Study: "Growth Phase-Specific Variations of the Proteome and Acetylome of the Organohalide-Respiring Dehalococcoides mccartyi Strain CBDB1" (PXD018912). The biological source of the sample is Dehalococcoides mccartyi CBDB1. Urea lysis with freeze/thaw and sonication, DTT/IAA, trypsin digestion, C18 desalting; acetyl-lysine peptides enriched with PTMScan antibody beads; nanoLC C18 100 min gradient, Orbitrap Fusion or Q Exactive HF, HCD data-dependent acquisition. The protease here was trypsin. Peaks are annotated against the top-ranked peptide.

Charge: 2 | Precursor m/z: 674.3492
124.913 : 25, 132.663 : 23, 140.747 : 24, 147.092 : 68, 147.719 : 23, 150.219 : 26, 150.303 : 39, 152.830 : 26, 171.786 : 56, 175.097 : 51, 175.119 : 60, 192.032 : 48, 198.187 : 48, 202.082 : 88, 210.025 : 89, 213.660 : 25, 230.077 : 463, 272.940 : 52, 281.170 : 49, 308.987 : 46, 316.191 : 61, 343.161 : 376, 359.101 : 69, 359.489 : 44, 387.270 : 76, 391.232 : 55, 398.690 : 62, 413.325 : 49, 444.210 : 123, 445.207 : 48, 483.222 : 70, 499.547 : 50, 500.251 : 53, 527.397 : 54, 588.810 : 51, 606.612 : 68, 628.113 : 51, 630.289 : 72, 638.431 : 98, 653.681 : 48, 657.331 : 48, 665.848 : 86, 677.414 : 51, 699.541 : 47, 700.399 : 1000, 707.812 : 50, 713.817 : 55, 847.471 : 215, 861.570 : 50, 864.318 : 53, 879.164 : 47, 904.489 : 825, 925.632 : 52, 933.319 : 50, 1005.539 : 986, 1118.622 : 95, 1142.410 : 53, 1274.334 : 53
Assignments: 700.399 y6 | 1005.539 y9 | 904.489 y8 | 230.077 b2 | 343.161 b3 | 847.471 y7 | 444.210 b4 | 1118.622 y10 | 202.082 a2 | 387.270 y3 | 630.289 b6-H2O | 483.222 b5-H2O | 175.119 y1
Putative peptide: NDLTGFPTDLVR
Confidence: firm
Alternatives: n/a
Modifications: none; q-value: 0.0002; Source protein: Imidazoleglycerol-phosphate dehydratase (hisB, Q3ZXL9); Protein's organism: Dehalococcoides mccartyi; Precursor neutral mass: 1346.684 Da; Stretches of unproven order: N1-D2, P7-D9, L10-V11